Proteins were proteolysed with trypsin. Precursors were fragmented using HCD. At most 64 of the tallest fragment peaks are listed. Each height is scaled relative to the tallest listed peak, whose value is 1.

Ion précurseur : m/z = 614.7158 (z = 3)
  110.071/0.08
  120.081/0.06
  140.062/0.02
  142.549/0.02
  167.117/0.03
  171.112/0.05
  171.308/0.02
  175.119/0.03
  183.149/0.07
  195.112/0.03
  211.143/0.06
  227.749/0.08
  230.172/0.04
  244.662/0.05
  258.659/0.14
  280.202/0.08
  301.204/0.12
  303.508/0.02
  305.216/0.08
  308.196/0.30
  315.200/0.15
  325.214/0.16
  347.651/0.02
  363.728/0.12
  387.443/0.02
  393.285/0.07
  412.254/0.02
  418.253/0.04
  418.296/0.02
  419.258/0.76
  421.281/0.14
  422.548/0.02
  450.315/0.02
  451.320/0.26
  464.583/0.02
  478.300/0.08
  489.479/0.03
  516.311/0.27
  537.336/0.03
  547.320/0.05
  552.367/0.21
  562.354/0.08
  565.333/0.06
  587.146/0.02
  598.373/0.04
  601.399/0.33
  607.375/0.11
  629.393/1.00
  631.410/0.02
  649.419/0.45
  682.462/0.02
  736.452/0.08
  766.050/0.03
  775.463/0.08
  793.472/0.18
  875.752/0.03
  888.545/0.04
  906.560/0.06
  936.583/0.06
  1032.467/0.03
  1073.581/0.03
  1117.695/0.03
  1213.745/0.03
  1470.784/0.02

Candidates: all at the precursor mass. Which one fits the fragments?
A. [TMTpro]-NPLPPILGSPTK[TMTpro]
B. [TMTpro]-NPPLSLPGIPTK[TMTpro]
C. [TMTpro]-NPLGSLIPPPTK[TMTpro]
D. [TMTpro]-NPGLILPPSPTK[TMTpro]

[TMTpro]-NPLPPILGSPTK[TMTpro], option A. Matches (b and y ions) = 13 for A, 6 for B, 9 for C and 7 for D.

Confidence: 99%
Peaks accounted for:
167.117,int PP-CO
171.112,int LG
183.149,int PL-CO
195.112,int PP
211.143,int PL
305.216,cleaved tag
308.196,int PLP
325.214,y3++
419.258,b1
421.281,int LPPI
451.320,y1
478.300,int PPILG
516.311,b2
552.367,y2
565.333,int PPILGS
598.373,y9-H2O++
601.399,a3
607.375,y9++
629.393,b3
631.410,y3-H2O
649.419,y3
736.452,y4
775.463,y5-H2O
793.472,y5
888.545,y6-H2O
906.560,y6
936.583,b6
1213.745,y9